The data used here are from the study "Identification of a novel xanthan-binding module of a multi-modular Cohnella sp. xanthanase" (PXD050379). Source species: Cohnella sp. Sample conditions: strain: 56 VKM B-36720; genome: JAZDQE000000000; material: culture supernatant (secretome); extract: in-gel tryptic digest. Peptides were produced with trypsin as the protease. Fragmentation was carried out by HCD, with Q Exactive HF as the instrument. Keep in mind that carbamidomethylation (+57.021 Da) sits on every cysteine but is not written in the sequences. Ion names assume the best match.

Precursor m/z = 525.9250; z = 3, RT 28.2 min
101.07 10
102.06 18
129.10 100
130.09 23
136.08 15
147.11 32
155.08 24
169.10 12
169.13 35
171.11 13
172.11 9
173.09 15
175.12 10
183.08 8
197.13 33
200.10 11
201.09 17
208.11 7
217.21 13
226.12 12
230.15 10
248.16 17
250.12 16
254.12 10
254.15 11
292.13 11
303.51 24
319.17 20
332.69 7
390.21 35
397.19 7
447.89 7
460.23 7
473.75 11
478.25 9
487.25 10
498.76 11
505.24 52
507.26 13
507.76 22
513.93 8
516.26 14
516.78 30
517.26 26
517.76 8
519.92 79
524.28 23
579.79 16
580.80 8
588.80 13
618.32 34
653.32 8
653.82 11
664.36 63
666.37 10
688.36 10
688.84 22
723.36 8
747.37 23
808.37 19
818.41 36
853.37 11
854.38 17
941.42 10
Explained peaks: 175.12 = y1 +R; 319.17 = y3 +SG; 390.21 = y4 +A; 505.24 = y5 +D; 618.32 = y6 +L; 747.37 = y7 +E; 818.41 = y8 +A; 473.75 = y9++ +K; 524.28 = y10++ +T; 588.80 = y11++ +E; 653.32 = y12++ +E; 688.84 = y13++ +A; 200.10 = b2 +QA; 579.79 = y11-H2O++; 183.08 = b2-NH3; 254.12 = b3-NH3; 941.42 = b9-NH3; 101.07 = a1; 172.11 = a2; 519.92 = precursor-H2O+++; 102.06 = imm E; 653.82 = y12++ isotope
Peptide call: QAAEETKAELDASGR, 99%
Molecular formula: C63H106N20O27
Calculated monoisotopic mass: 1574.7536 Da
Mass error: -0.3 ppm
Matched intensity: 38%
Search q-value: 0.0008
Residues whose order the peaks leave open: Q1-A2, S13-G14